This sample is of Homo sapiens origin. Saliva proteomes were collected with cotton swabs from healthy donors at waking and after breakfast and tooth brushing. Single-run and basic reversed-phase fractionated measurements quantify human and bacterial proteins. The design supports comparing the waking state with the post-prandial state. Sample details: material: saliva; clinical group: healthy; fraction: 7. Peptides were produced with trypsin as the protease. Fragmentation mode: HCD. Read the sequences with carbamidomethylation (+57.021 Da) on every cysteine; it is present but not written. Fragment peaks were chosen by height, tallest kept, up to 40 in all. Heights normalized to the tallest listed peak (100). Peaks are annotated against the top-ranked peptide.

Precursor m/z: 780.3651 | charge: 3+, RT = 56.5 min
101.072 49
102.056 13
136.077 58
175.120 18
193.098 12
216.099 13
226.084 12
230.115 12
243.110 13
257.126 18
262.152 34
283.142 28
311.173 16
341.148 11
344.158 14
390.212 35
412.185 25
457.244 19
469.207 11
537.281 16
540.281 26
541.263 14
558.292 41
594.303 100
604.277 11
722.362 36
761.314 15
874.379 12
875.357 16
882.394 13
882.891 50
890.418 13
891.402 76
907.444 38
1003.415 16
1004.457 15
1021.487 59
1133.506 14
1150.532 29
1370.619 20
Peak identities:
594.30  y5
891.40  y16^2+
1021.49  y9
136.08  immonium Y
882.89  y16-NH3^2+
101.07  immonium Q
558.29  b5
907.44  y8
722.36  y6
390.21  y3
262.15  y2
1150.53  y10
283.14  internal PGQ
540.28  b5-H2O
412.19  internal PGQE
1370.62  y12
457.24  b4
257.13  internal QQ
175.12  y1
311.17  b3-H2O
537.28  y4
1004.46  y9-NH3
1133.51  y10-NH3
541.26  b5-NH3
344.16  internal SQQ
216.10  internal SQ
102.06  immonium E
882.39  y16-H2O^2+
890.42  y8-NH3
243.11  internal NQ
230.12  internal QT
469.21  internal PGQEG
Putative peptide: LSQQTPGQEGYQ[+0.9840]NQGQGFQSR - confident
Monoisotopic mass: 2338.0574 Da; Precursor error: +6.9 ppm; Matched intensity: 90%; Bond coverage: 12 of 20; From protein: Repetin (RPTN, Q6XPR3); Protein positions: 619-639; Protein's organism: Homo sapiens; Neutral mass: 2338.073 Da